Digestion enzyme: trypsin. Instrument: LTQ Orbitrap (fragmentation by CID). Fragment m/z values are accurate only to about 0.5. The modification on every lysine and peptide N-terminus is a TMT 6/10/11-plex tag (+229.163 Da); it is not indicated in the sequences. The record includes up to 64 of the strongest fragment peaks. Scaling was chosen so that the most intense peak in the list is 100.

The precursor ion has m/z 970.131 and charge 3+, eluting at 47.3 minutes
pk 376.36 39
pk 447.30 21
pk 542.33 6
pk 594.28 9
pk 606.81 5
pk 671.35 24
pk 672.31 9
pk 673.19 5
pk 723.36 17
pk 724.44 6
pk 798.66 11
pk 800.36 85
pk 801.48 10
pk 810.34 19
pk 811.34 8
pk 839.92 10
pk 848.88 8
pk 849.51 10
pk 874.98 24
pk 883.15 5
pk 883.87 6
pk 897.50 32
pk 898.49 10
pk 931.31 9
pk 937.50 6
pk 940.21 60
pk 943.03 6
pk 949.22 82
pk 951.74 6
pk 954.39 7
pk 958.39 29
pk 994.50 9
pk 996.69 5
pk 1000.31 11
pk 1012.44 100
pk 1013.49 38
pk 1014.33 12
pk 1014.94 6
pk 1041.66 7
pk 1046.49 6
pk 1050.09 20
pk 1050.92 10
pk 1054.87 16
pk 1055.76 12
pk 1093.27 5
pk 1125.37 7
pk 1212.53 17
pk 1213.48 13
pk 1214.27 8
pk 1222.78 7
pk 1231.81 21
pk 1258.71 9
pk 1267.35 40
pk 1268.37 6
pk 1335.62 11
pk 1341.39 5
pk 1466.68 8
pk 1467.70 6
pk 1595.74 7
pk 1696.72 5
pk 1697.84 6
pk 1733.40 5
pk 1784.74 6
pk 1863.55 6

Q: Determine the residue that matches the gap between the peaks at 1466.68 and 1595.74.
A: The separation is 129.06, consistent with glutamate (E) at residue mass 129.04.

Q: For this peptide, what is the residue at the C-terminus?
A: Lysine (K)

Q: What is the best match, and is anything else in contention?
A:
1) AQIEEPDPPEMETSLDSSEM[Oxidation]AK, probability 99%

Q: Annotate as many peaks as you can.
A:
- y1, 376.36
- y2, 447.30
- b3, 542.33
- y3, 594.28
- y9^2, 606.81
- b4, 671.35
- b4 iso1, 672.31
- y4, 723.36
- y4 iso1, 724.44
- b12^2, 798.66
- b5, 800.36
- b5 iso1, 801.48
- y5, 810.34
- y5 iso1, 811.34
- b13-H2O^2, 839.92
- b13^2, 848.88
- y6 or b6, 897.50
- b15-H2O^2 or y15-H2O^2, 940.21
- y15^2 or b15^2, 949.22
- b7-H2O, 994.50
- y7 or b7, 1012.44
- b17^2, 1050.09
- y17^2, 1054.87
- y9, 1212.53
- y9 iso1, 1213.48
- b20^2 or y20-H2O^2, 1231.81
- b21^2, 1267.35
- b10, 1335.62
- b11, 1466.68
- b11 iso1, 1467.70
- b12, 1595.74
- b13, 1696.72
- b13 iso1, 1697.84

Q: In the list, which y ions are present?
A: y1, y2, y3, y4, y5, y9 and y17.

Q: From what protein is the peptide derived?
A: Remodeling and spacing factor 1 (RSF1, Q96T23), residues 527 to 548.

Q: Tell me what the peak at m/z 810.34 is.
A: The peak at m/z 810.34 is the ion y5, which here means the last 5 residues (SEMAK), charge 1+.